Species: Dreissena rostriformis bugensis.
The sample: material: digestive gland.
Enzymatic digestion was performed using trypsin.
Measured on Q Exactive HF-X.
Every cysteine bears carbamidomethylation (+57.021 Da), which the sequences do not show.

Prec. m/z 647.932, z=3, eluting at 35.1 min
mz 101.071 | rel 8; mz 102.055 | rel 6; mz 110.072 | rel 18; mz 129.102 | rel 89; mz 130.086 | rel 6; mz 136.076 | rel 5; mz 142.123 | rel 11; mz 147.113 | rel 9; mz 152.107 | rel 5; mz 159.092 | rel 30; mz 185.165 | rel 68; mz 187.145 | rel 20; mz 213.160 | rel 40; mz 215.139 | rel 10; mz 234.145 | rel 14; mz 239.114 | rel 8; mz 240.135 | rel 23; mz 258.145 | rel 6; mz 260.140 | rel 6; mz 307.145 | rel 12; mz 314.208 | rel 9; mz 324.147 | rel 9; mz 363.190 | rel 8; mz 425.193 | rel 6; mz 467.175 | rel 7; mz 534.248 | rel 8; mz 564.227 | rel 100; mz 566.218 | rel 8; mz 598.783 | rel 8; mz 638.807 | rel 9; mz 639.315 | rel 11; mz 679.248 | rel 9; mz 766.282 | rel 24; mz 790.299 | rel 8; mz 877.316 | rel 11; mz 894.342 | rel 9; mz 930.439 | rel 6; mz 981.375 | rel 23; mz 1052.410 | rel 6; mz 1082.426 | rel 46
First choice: LTWHTHNDNDDDDEKS (confidence 0.90)
Cleavages seen: 4 of 15
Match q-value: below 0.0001
Measured neutral mass: 1940.774 Da
Ion assignments: imm(E) 102.055, imm(H) 110.072, imm(W) 159.092, a2 187.145, b2 215.139, y2 234.145, y3 363.190, b5 639.315, b13++ 790.299
Probable co-eluting peptide: LVTSQSDPCCK, 2+, precursor 647.79. Ions: y1 147.113, b2 213.160, y2 307.145, b3 314.208, y3 467.175, y4 564.227, y6 766.282, y7 894.342, y8 981.375, y9 1082.426